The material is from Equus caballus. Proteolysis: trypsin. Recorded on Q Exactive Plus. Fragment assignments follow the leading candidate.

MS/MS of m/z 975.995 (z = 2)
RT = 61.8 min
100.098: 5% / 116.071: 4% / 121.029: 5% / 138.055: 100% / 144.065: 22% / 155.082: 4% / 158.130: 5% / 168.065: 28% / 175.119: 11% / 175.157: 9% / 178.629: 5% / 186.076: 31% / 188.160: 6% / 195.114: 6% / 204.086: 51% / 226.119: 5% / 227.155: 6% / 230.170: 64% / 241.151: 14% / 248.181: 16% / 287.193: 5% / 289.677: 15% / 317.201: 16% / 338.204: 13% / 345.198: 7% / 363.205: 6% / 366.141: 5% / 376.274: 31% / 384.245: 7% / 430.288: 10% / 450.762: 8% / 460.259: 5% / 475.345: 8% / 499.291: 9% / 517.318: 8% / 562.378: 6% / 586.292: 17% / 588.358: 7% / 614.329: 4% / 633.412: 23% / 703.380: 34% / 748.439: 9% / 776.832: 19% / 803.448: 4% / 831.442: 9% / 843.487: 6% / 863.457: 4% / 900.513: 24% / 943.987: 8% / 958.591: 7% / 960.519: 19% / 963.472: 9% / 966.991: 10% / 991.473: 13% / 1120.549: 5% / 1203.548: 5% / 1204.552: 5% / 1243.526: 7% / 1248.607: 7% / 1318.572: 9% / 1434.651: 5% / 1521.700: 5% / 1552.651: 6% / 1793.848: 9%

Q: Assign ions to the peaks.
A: 376.27 = y1 +K[TMT6plex] | 475.35 = y2 +V | 562.38 = y3 +S | 633.41 = y4 +A | 748.44 = y5 +D | 863.46 = y6 +D | 960.52 = y7 +P | 1120.55 = y8 +C[Carbamidomethyl] | 1248.61 = y9 +Q | 1521.70 = y12 +SAD | 317.20 = b1 +[TMT6plex]-S | 430.29 = b2 +L | 517.32 = b3 +S | 588.36 = b4 +A | 703.38 = b5 +D | 831.44 = b6 +Q | 991.47 = b7 +C[Carbamidomethyl] | 1203.55 = b9 +PD | 1318.57 = b10 +D | 803.45 = a6 | 963.47 = a7 | 966.99 = precursor-18^2 | 230.17 = cleaved tag | 1204.55 = b9 M+1

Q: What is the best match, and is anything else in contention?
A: [TMT6plex]-SLSADQC[Carbamidomethyl]PDDASVK[TMT6plex], 99%

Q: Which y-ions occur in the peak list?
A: y1, y2, y3, y4, y5, y6, y7, y8, y9 and y12.

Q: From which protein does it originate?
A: Ig-like domain-containing protein (A0A9L0SDG9), residues 110 to 123; it is shared, with other genes numbering 8.

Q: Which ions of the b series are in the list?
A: b1, b2, b3, b4, b5, b6, b7, b9 and b10.